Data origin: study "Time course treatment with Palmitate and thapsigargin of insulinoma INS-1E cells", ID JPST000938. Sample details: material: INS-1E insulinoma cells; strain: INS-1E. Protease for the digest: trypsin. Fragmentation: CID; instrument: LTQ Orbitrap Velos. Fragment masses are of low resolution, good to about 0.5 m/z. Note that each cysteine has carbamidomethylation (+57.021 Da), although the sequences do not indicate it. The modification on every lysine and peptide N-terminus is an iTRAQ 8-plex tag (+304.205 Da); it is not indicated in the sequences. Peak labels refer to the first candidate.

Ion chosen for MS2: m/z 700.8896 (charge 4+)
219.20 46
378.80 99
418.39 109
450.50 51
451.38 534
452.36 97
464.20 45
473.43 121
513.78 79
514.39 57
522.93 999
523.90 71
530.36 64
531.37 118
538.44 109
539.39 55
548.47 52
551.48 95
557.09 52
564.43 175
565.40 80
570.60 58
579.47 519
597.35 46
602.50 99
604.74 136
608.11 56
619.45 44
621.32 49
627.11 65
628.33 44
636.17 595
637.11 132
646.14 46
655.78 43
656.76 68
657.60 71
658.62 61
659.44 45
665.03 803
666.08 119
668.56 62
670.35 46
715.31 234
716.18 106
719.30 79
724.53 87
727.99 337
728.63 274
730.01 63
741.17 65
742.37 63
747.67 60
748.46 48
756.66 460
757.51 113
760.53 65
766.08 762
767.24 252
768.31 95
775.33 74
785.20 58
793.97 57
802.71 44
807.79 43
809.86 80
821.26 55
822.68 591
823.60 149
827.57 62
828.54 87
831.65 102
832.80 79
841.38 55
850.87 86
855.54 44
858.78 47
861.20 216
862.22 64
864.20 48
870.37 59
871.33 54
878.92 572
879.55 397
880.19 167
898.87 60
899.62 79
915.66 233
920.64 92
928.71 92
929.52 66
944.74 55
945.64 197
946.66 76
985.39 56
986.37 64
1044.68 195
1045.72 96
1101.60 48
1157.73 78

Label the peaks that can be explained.
418.39: b1, 451.38: y1, 452.36: y1 iso1, 522.93: b8²⁺, 531.37: b2, 551.48: y6²⁺, 564.43: y2, 565.40: y2 iso1, 579.47: b9²⁺, 602.50: b3, 636.17: b10²⁺, 665.03: y9²⁺, 715.31: y10²⁺, 724.53: y3, 727.99: b12-H2O²⁺, 756.66: b13-H2O²⁺, 760.53: b5, 766.08: y11²⁺, 822.68: y12²⁺, 831.65: b6, 850.87: b15²⁺, 878.92: y13²⁺, 928.71: y14²⁺, 945.64: b7, 946.66: b7 iso1, 1044.68: b8, 1045.72: b8 iso1, 1101.60: y6, 1157.73: b9

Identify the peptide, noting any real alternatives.
ILATGANVILTTGGIDDM[Oxidation]CLK
Confidence: 99%
Runners-up: nothing close

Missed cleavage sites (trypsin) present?
No missed sites.